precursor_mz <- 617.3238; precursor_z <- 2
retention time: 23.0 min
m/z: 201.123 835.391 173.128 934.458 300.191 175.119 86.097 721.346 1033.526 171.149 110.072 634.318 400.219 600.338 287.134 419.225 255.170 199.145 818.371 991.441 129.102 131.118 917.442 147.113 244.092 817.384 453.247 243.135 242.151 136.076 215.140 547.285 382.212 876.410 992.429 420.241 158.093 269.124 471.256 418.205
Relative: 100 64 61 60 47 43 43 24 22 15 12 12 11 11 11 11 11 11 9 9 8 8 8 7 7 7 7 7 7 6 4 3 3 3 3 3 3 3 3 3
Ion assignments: 147.11 y1; 419.23 y5; 547.29 y6; 634.32 y7; 721.35 y8; 835.39 y9; 934.46 y10; 1033.53 y11; 201.12 b2; 300.19 b3; 600.34 b6; 129.10 y1-H2O; 817.38 y9-H2O; 818.37 y9-NH3; 173.13 a2; 171.15 int VV-CO; 199.15 int VV; 400.22 int VVNS; 86.10 immonium L/I
Top candidate: SLVVNSSQGGGTK
Confidence: 99%
Alternative assignments: n/a
Precursor mass error: -2.5 ppm | Explained intensity: 76% | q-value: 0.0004 | Measured neutral mass: 1232.633 Da | Residues whose order the peaks leave open: S1-L2, G9-T12

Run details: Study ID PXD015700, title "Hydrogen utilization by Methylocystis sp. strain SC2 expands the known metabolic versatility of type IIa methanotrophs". This one is from Methylocystis hydrogenophila. Sample conditions: strain: SC2; material: cells. The protein sample was treated with trypsin for digestion. Instrument of acquisition: Q Exactive.